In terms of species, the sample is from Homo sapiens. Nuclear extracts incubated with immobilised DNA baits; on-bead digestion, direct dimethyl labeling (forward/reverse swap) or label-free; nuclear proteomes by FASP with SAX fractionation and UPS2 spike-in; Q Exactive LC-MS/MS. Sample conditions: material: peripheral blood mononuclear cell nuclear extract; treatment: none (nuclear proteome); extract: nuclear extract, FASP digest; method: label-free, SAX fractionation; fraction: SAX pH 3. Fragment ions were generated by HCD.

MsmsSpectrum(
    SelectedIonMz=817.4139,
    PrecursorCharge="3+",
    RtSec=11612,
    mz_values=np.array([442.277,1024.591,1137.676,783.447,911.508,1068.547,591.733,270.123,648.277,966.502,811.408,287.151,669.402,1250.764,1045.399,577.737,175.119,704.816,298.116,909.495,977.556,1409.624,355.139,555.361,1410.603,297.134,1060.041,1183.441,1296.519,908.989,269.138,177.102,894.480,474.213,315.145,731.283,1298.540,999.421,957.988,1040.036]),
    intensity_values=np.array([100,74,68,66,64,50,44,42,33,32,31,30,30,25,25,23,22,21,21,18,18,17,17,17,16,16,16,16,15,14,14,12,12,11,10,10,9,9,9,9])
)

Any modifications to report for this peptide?
The answer is no.

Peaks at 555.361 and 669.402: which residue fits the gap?
The interval measures 114.041 and matches asparagine (N), residue mass 114.043.

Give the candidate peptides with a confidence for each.
1. QWGFDDEANHLLLQNNLPAVR, probability 0.99

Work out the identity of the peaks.
442.277 -> y4, 1024.591 -> y9, 1137.676 -> y10, 783.447 -> y7, 911.508 -> y8, 1068.547 -> y19 2+, 591.733 -> b10-H2O 2+, 648.277 -> b11-H2O 2+, 966.502 -> y17 2+, 811.408 -> precursor-H2O 3+, 287.151 -> a2, 669.402 -> y6, 1250.764 -> y11, 1045.399 -> b9-H2O, 175.119 -> y1, 704.816 -> b12-H2O 2+, 298.116 -> b2-NH3, 909.495 -> y16 2+ iso1, 1409.624 -> b12-NH3, 355.139 -> b3-NH3, 555.361 -> y5, 297.134 -> b2-H2O, 1060.041 -> y19-NH3 2+, 1183.441 -> b10-NH3, 1296.519 -> b11-NH3, 908.989 -> y16 2+, 894.480 -> y8-NH3, 315.145 -> b2, 731.283 -> b6-H2O, 957.988 -> y17-NH3 2+, 1040.036 -> y18 2+

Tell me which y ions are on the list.
y1, y4, y5, y6, y7, y8, y9, y10, y11, y16, y17, y18 and y19.

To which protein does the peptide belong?
T-complex protein 1 subunit epsilon (CCT5, P48643), residues 303 to 323.

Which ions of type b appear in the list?
b2.

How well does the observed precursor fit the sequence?
The error is +2.5 ppm, given a calculated m/z of 817.4119.